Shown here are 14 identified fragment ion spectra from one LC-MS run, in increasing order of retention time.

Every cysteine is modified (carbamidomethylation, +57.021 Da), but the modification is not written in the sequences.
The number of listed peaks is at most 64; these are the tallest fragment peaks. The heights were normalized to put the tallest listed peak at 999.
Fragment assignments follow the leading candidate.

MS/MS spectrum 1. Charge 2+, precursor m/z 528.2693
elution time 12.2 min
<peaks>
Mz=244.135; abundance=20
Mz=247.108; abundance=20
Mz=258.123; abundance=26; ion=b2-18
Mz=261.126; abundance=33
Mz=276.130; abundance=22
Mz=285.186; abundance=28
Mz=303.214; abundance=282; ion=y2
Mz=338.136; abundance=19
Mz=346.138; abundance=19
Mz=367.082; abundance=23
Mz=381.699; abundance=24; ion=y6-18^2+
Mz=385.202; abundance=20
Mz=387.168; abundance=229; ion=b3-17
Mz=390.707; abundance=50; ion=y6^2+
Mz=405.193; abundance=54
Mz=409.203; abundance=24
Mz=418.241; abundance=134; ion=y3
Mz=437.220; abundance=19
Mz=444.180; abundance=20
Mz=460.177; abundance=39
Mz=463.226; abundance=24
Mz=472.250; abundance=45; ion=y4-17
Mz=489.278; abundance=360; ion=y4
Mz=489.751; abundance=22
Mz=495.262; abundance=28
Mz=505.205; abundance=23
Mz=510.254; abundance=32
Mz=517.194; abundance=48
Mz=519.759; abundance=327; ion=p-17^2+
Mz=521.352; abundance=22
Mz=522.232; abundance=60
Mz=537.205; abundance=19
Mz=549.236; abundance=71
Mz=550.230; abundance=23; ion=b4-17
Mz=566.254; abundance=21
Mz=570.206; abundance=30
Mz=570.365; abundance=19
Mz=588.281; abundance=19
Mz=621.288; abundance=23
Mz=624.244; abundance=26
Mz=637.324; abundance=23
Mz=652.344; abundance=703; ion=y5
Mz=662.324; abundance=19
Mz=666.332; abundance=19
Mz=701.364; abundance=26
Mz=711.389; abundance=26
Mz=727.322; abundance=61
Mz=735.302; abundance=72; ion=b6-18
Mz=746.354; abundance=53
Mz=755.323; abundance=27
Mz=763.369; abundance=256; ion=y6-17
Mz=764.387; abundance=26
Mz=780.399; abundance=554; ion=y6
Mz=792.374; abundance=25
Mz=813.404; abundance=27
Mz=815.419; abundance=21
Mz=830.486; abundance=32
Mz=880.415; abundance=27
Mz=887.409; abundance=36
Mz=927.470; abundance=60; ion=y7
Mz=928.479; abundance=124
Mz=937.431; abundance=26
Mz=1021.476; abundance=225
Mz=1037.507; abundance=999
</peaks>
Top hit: QFQYADKR (confidence 0.99)

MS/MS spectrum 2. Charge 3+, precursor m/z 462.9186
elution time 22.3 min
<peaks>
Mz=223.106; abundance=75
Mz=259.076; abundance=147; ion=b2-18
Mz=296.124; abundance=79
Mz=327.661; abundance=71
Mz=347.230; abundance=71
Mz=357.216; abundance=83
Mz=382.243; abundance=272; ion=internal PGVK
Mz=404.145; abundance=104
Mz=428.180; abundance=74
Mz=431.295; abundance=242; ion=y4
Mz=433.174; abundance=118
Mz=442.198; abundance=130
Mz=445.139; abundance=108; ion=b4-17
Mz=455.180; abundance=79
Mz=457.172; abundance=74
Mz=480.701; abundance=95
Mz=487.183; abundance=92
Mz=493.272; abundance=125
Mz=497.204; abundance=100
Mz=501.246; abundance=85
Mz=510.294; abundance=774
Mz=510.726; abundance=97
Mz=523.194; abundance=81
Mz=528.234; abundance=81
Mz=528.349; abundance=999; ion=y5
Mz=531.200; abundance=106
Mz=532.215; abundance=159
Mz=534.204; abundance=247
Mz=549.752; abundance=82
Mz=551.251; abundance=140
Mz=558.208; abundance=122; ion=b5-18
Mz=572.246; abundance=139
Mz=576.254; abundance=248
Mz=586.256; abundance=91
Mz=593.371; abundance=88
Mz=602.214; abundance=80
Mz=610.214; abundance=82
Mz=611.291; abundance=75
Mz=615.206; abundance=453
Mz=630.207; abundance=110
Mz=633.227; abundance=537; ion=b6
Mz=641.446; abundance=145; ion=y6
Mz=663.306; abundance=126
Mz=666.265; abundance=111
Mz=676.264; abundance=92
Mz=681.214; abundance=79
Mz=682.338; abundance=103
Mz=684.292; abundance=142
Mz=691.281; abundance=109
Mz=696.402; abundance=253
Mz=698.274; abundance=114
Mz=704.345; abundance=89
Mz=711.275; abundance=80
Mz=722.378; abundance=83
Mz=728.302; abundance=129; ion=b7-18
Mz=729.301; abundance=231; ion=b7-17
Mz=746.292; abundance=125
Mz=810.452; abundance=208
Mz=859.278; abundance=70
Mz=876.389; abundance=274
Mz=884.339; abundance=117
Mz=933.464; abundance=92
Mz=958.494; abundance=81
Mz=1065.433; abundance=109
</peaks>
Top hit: EM[Oxidation]ANNGLIPGVKK (confidence 0.90)

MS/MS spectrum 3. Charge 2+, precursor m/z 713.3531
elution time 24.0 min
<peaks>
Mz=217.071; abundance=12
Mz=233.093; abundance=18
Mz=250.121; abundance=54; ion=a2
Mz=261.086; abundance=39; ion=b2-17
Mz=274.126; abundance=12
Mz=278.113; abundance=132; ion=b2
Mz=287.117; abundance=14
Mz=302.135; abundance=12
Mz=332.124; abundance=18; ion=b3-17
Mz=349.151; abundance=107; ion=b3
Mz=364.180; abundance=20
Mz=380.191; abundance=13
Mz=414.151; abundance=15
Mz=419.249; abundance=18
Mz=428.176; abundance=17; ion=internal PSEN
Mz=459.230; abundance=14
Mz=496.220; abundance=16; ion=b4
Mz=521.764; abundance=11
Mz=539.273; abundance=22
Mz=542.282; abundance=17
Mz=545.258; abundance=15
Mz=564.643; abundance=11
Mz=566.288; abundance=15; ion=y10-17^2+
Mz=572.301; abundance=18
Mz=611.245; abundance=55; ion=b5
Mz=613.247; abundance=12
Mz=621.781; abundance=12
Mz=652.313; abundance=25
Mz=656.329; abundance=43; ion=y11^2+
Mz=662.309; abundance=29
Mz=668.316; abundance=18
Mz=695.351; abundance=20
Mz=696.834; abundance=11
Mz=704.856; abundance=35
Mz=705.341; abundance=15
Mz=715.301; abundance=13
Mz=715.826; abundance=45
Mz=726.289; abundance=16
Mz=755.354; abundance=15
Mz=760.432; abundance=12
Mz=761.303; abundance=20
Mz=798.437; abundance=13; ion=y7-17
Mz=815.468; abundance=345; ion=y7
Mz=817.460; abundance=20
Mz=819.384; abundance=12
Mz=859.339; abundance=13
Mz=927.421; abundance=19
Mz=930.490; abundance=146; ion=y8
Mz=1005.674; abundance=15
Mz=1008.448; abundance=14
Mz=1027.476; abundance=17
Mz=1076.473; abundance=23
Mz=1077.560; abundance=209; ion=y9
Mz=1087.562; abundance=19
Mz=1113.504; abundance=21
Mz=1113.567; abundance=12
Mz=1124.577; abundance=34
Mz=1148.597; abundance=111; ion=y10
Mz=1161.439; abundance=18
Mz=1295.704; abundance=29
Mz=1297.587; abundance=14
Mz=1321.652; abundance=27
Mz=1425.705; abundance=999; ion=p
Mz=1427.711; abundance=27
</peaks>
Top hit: NYAFDPSENKIK (confidence 0.90)

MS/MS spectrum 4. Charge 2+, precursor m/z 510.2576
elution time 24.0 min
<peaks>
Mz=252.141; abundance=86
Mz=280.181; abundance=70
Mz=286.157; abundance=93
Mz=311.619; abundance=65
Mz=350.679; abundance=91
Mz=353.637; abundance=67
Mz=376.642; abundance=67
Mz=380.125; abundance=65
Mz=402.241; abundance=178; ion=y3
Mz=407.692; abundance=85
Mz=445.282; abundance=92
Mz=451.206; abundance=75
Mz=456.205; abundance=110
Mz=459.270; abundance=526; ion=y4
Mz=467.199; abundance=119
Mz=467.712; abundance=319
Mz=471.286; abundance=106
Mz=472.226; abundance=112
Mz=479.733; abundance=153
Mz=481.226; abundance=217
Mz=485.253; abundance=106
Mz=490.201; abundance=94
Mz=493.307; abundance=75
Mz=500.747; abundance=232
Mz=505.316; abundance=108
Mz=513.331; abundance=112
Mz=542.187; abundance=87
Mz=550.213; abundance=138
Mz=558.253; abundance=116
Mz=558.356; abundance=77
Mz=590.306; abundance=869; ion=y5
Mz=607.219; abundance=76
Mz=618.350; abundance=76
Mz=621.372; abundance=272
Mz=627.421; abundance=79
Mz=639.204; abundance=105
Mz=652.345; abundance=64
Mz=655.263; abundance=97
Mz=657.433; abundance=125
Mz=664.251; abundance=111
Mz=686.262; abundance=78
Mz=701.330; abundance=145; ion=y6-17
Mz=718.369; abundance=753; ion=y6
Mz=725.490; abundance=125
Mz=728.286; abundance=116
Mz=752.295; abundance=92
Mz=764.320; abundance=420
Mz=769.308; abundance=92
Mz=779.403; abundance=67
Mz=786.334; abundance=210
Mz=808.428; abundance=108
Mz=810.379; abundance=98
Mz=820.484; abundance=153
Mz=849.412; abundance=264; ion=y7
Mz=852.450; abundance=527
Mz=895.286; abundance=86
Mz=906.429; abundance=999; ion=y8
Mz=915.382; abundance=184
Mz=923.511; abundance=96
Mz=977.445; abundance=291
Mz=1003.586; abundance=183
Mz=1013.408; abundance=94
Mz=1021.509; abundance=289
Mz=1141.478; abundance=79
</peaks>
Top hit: IGMQMGVQR (confidence 0.99)

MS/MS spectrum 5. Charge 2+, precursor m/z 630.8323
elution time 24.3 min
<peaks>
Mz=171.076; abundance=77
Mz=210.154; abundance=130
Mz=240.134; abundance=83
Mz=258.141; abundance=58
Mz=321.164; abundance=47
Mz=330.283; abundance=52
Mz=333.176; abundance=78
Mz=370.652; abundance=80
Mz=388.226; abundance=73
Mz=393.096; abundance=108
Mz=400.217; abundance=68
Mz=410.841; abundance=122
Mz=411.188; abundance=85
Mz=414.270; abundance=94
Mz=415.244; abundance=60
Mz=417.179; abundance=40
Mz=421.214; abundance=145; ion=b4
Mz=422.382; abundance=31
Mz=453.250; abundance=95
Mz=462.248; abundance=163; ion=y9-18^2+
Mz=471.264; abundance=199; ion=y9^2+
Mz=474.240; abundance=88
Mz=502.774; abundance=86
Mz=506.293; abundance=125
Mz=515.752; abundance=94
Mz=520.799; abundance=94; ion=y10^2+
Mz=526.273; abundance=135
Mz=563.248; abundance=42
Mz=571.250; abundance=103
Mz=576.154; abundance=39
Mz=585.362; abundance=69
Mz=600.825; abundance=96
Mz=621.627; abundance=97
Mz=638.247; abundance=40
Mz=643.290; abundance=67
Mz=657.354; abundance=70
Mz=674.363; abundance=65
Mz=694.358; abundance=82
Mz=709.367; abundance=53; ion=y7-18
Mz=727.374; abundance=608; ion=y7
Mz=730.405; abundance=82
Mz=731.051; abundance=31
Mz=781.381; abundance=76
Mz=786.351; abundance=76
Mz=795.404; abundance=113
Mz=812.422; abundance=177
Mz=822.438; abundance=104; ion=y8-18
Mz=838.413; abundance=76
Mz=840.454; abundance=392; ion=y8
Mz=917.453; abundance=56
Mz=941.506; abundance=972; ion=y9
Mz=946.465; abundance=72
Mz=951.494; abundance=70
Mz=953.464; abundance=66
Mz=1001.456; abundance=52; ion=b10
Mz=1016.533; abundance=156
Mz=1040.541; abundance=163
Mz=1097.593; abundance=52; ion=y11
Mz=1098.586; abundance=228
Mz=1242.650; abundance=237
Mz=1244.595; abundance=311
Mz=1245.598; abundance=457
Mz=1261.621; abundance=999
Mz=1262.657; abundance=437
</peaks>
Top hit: YGVTLSDHAGIK (confidence 0.99)

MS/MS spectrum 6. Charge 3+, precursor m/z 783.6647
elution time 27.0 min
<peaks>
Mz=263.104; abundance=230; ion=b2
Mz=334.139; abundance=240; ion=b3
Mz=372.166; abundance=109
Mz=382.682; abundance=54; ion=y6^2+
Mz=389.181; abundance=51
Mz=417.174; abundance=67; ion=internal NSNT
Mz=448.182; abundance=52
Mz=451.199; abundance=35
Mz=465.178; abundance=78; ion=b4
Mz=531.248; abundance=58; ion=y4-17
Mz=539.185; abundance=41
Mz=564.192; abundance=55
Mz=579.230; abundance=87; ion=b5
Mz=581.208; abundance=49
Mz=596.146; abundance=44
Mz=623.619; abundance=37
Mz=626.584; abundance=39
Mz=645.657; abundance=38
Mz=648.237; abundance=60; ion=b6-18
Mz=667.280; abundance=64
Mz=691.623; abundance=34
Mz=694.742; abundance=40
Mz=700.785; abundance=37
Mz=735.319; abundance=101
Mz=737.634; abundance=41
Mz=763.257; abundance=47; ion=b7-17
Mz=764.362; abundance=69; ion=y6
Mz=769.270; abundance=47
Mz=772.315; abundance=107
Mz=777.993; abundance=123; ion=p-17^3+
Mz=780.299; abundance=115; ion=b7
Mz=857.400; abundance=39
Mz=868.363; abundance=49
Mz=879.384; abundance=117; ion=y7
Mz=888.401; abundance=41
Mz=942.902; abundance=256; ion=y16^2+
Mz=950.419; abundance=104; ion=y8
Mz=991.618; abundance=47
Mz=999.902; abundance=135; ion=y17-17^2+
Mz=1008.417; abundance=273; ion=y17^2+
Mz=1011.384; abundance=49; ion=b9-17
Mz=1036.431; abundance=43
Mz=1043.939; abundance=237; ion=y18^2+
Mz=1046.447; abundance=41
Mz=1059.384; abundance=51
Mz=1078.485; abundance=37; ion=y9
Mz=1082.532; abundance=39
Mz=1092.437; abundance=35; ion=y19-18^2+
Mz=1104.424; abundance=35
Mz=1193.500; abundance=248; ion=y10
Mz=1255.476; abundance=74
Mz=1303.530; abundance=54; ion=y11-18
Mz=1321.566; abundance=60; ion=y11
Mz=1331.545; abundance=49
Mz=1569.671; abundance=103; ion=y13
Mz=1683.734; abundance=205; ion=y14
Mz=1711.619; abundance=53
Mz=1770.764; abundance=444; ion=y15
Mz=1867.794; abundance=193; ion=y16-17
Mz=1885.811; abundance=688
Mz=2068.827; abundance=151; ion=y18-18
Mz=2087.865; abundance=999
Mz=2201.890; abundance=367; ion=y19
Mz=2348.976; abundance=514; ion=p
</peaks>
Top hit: FDAMNSNTFQDQADSEHTYK (confidence 0.99)

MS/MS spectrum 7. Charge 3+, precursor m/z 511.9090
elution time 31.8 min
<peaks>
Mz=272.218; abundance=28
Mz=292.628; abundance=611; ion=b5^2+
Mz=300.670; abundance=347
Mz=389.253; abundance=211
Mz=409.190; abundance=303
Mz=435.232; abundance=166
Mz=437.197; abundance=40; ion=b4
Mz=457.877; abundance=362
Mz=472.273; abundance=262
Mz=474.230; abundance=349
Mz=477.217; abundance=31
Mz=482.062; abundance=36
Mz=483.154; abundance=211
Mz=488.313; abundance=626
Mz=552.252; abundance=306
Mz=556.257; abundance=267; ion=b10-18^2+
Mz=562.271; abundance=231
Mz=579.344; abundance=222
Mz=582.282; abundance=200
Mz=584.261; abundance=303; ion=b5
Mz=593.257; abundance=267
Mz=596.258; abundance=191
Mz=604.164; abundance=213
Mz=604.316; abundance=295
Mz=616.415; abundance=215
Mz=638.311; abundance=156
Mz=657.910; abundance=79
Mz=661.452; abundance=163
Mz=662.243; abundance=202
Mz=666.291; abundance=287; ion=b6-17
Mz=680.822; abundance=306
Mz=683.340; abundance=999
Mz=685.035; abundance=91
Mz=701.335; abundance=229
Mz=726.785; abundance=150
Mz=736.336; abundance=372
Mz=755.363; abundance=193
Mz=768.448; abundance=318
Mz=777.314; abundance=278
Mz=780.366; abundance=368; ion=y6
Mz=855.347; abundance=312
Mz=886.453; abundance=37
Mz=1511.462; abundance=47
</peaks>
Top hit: ANNHFVAPMFEEK (confidence 0.90)

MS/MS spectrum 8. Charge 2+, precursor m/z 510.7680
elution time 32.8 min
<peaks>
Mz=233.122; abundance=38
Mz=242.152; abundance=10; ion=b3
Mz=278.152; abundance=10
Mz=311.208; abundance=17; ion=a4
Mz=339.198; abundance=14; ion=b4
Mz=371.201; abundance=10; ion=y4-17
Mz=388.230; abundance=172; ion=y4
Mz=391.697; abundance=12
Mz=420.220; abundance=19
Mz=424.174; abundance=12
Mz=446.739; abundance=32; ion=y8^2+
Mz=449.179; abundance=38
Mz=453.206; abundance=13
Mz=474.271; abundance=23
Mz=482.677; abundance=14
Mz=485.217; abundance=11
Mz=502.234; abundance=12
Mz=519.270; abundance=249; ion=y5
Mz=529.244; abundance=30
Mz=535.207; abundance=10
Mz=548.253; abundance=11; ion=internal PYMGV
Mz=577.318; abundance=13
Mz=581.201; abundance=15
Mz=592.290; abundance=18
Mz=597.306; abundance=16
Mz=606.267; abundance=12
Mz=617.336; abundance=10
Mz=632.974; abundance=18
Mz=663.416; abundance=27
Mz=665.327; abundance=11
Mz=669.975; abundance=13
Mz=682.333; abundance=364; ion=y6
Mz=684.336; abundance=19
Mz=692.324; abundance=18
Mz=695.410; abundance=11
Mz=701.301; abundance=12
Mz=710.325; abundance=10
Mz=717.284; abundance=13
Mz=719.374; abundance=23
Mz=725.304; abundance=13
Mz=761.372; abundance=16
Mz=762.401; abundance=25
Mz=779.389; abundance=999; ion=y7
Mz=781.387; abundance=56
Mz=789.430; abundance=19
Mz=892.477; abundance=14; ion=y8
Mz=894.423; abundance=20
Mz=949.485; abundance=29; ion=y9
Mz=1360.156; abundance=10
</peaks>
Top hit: AGLPYMGVGR (confidence 0.99)

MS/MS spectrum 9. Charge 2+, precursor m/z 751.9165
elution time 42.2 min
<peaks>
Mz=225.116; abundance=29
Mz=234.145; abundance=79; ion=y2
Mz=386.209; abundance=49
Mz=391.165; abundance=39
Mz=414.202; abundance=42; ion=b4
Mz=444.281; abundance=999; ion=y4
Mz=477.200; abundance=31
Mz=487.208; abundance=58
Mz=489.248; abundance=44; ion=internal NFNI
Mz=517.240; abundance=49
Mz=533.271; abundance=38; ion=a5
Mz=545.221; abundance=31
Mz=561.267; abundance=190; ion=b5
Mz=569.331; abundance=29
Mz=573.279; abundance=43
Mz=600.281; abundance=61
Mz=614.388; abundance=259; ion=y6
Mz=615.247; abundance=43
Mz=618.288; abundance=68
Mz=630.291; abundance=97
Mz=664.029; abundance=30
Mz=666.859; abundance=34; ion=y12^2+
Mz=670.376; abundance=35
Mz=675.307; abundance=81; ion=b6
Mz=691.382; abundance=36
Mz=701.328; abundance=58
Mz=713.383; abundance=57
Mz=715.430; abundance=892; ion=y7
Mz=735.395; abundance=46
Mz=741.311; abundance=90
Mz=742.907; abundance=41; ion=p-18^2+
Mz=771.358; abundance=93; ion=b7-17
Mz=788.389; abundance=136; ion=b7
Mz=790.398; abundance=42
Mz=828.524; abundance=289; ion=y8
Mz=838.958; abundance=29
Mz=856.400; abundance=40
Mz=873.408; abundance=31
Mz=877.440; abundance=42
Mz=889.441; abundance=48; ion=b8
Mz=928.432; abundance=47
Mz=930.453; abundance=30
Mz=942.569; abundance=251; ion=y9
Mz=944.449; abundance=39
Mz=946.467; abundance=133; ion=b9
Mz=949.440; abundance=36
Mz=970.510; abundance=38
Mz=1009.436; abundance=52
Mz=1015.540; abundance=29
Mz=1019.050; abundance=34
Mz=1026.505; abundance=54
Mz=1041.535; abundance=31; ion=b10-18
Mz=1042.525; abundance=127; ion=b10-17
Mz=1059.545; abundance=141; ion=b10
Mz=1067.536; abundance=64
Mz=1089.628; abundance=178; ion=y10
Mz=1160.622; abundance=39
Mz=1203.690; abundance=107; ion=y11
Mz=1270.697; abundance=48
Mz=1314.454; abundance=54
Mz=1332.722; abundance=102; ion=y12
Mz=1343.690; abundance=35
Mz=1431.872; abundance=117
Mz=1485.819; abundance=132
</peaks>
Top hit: AVENFNITGIPISK (confidence 0.99)

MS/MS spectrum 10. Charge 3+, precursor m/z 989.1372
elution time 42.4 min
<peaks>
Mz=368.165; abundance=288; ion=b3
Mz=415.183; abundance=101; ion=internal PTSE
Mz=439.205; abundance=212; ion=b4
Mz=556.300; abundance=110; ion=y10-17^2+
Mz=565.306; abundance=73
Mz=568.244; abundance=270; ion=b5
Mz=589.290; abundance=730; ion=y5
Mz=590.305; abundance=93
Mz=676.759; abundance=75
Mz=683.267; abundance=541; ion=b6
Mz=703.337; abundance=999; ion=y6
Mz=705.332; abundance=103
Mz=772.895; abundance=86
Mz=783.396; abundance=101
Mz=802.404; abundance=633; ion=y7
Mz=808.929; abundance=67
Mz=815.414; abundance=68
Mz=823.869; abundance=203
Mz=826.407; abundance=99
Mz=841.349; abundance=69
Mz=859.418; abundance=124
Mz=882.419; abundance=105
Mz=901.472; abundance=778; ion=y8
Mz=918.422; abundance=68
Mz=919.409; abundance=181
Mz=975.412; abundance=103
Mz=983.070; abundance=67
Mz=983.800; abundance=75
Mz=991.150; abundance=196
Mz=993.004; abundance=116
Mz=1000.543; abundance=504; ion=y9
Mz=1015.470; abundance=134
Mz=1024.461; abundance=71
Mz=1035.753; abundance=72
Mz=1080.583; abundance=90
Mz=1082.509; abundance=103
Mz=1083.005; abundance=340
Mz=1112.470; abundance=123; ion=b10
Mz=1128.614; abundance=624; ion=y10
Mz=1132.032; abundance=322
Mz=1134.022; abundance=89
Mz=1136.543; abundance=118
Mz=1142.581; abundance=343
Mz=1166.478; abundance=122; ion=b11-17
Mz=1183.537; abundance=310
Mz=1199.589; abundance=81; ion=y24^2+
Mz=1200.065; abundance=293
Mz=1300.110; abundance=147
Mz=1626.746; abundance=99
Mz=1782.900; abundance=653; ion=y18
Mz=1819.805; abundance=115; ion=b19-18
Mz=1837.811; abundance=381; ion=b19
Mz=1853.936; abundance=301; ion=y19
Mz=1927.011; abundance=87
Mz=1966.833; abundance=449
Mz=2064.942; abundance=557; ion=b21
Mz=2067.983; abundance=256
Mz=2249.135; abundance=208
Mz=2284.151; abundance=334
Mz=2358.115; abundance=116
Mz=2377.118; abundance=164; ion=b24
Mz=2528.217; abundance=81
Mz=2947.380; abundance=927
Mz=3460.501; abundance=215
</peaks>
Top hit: GFYAEDPGFQAPAADGSGVQVVVNPTSER (confidence 0.90)

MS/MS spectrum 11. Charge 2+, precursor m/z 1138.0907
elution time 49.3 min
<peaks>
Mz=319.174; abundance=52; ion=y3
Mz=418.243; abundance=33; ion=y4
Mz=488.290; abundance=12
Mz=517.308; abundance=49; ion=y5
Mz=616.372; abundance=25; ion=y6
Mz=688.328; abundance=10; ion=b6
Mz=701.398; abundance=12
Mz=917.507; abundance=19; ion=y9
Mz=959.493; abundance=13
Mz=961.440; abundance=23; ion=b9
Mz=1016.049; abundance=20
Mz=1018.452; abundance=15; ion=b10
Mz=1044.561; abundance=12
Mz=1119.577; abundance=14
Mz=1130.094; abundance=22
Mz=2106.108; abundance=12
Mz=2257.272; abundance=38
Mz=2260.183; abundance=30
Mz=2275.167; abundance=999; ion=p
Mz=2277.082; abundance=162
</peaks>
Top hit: MNITLDESGGQVLSDVVVVGSR (confidence 0.90)

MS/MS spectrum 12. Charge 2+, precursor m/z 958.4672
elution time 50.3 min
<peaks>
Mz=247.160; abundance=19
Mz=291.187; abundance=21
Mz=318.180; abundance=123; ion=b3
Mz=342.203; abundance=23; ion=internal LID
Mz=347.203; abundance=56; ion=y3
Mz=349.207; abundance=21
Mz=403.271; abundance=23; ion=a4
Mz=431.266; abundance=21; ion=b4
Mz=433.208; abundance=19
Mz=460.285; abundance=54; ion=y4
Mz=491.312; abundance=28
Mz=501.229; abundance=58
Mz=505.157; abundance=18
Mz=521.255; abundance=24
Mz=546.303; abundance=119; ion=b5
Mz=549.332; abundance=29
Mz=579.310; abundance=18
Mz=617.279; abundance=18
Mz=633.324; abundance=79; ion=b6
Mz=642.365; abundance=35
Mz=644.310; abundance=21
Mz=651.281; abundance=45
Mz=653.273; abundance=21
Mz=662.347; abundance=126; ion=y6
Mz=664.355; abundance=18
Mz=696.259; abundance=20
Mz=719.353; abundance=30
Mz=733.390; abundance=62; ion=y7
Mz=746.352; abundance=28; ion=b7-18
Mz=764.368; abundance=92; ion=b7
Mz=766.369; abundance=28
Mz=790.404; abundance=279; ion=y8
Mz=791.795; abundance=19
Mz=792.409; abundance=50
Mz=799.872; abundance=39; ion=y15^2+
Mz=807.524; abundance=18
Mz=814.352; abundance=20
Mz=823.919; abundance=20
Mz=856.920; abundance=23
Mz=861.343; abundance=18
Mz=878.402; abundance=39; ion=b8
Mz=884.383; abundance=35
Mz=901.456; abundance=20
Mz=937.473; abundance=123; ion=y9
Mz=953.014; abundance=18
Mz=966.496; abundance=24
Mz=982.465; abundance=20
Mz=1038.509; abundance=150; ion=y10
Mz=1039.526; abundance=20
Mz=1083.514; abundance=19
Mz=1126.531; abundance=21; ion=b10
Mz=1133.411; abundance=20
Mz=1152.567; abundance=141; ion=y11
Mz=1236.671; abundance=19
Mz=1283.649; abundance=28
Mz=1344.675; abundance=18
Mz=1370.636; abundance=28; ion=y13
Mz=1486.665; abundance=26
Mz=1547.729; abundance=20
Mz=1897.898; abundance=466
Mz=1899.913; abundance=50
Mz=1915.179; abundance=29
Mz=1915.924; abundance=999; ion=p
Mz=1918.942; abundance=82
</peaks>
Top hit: GFLIDSMNTFGADSLTAR (confidence 0.99)

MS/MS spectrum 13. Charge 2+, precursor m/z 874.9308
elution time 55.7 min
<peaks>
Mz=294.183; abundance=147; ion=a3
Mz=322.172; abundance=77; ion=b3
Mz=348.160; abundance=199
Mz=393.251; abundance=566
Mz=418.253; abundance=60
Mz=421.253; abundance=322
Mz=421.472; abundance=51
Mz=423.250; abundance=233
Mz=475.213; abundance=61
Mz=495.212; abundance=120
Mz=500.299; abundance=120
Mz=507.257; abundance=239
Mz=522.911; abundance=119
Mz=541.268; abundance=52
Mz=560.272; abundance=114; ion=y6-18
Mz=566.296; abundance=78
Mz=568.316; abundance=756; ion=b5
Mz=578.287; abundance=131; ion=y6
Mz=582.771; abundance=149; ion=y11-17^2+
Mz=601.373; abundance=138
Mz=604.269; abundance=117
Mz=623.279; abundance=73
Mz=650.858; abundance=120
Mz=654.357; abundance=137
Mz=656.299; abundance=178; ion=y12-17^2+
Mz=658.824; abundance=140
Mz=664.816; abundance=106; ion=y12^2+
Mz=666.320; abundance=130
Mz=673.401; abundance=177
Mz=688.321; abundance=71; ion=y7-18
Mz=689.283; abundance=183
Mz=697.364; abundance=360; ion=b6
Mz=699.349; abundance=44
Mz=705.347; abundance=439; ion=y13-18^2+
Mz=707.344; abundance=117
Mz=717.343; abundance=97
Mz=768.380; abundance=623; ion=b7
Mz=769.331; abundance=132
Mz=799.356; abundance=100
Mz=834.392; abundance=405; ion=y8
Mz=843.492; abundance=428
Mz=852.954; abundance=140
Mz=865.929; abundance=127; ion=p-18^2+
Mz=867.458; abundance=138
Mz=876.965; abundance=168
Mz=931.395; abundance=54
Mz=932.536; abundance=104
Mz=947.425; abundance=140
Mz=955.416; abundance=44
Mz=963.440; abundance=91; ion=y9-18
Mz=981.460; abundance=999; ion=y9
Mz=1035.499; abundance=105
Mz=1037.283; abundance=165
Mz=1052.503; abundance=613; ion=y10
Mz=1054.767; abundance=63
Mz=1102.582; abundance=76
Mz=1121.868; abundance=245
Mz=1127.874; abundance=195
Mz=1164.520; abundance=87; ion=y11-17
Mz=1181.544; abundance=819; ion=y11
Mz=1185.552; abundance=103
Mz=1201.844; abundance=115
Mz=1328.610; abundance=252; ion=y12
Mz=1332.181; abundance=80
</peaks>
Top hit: [Gln->pyro-Glu]-QPLVFEAFQQADGSTK (confidence 0.90)

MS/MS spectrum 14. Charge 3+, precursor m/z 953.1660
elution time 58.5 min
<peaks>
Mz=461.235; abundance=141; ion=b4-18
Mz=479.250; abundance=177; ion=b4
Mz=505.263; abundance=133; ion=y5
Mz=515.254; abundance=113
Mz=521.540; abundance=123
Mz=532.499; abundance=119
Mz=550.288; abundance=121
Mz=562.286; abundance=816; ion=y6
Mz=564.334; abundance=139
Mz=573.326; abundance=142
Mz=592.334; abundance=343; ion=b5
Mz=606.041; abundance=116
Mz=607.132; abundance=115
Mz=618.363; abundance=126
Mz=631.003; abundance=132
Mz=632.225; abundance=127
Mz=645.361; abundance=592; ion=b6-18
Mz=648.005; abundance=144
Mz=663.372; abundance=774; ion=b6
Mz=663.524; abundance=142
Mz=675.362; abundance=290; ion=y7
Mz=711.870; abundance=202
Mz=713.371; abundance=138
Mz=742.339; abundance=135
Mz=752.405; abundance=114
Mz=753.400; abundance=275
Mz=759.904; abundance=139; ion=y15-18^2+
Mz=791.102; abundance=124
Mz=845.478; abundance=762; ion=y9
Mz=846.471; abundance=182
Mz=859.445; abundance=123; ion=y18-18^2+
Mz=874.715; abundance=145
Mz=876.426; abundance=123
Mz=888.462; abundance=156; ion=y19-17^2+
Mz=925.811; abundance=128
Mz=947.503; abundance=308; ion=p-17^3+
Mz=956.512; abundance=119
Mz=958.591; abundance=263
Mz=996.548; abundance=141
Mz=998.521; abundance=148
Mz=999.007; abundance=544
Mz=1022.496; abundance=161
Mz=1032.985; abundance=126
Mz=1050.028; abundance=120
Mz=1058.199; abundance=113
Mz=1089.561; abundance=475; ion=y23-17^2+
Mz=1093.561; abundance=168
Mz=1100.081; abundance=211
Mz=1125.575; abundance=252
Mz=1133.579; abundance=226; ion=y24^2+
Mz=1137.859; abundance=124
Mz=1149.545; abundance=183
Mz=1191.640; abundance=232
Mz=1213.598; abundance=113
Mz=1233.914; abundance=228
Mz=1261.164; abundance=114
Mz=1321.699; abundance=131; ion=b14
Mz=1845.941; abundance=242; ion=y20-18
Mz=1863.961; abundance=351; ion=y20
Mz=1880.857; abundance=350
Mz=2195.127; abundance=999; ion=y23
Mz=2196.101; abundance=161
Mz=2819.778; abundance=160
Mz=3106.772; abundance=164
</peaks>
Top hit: LTYTLAPYAAGAGATVYNTIGIIGDATAK (confidence 0.90)

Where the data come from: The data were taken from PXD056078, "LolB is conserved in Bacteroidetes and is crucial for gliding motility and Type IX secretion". Derived from Flavobacterium johnsoniae. The peptides result from digestion with trypsin. Mass spectrometer: timsTOF Pro.